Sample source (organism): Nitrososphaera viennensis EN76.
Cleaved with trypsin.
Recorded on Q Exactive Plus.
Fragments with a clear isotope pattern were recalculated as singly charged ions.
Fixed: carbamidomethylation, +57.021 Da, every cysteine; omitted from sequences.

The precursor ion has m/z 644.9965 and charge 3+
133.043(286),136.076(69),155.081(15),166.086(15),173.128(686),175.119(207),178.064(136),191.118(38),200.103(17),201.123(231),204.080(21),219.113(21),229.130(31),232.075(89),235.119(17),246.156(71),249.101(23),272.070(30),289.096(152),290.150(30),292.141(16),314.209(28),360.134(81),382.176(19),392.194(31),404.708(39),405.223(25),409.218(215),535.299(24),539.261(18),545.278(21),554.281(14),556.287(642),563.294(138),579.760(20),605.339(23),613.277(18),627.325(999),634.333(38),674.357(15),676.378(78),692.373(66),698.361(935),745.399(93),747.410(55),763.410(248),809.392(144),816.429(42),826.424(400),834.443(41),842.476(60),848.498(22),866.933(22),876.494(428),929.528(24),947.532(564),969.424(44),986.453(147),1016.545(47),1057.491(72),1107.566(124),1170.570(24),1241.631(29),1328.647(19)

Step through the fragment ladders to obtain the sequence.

Precursor m/z = 644.9965, charge = 3+, neutral mass = 1931.968 Da.

y ions: C-terminus first, starting mass water plus a proton (19.018):
y1 175.119: +156.101 = R
y2 246.156: +71.037 = A
y3 409.218: +163.062 = Y
y4 556.287: +147.069 = F
y5 627.325: +71.038 = A
y6 698.361: +71.036 = A
y7 826.424: +128.063 = Q
y8 986.453: +160.029 = C(+57.02)
y9 1057.491: +71.038 = A
y10 1170.570: +113.079 = L/I
y12 1328.647: +158.077 = a gap (could be A + S, or G + T, in either order)
From the last y ion to the intact peptide (MH+): 604.33 = a gap that this step does not resolve

b fragments, read from the N-terminus, starting with one proton (1.007):
b2 201.123: +200.116 = a gap (could be L/I + S, or T + V, in either order)
b3 314.209: +113.086 = L/I
b 605.339: +291.130 = a gap (could be Q + Y, in either order)
b 692.373: +87.034 = S
b 763.410: +71.037 = A
b 876.494: +113.084 = L/I
b 947.532: +71.038 = A
b 1107.566: +160.034 = C(+57.02)

Result: (200.116 Da)L(291.130 Da)SALACQAAFYAR, incomplete where a mass is shown. Leu and Ile weigh the same, so both are written L.

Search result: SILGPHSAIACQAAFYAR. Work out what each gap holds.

SI accounts for the 200.116 gap (calc. 200.116).
GPH accounts for the 291.130 gap (calc. 291.133).
The whole peptide comes to 1931.968 Da, against 1931.968 measured.

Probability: 99%
Annotation:
mz,ion
133.043,immonium C(cam)
136.076,immonium Y
155.081,int GP
173.128,a2
175.119,y1
191.118,int AF-CO
200.103,int QA
201.123,b2
204.080,int AC-CO
219.113,int AF
229.130,y2-NH3
232.075,int AC
235.119,int PH
246.156,y2
289.096,int CQ
290.150,int AAF
292.141,int GPH
314.209,b3
360.134,int ACQ
382.176,int AFY
392.194,y3-NH3
405.223,int LGPH
409.218,y3
539.261,y4-NH3
545.278,b11-H2O^2
554.281,b11^2
556.287,y4
605.339,b6
627.325,y5
674.357,b7-H2O
692.373,b7
698.361,y6
745.399,b8-H2O
763.410,b8
809.392,y7-NH3
826.424,y7
848.498,a9
866.933,y16^2
876.494,b9
929.528,b10-H2O
947.532,b10
969.424,y8-NH3
986.453,y8
1057.491,y9
1107.566,b11
1170.570,y10
1328.647,y12